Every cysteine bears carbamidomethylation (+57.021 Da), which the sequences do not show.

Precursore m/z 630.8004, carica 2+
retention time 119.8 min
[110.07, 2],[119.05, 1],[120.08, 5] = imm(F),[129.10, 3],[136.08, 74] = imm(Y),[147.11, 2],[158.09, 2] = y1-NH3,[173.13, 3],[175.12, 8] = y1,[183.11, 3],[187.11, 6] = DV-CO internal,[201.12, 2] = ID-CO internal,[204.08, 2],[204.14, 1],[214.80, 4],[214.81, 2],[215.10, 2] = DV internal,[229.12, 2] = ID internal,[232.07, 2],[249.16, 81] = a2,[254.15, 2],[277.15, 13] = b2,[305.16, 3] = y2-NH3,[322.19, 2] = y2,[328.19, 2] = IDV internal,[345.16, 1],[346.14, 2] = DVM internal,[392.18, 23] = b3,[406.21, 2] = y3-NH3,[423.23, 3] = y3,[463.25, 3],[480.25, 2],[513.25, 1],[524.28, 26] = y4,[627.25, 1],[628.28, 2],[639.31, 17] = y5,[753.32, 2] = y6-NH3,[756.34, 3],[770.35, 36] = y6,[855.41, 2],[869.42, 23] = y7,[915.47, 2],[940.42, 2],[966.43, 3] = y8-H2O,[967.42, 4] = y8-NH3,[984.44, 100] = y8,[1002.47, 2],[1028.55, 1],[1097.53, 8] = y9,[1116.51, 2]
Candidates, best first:
- YIDVMDTTFR (confidence 0.99)
Modified residues: none
Elemental formula: C56H85N13O18S
Stretches of unproven order: none

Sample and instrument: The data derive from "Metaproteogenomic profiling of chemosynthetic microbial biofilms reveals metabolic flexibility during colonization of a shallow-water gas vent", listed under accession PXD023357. Recorded for this sample: organism: microbial mat metagenome (Epsilon- and Gammaproteobacteria); material: filamentous microbial biofilm; setting: shallow-water marine gas vent, about 3 m depth; extract: total protein, Laemmli buffer and urea, in-gel trypsin digest; method: label-free nanoLC-MS/MS, C18, Q Exactive HF, data-dependent acquisition. For digestion, trypsin was used.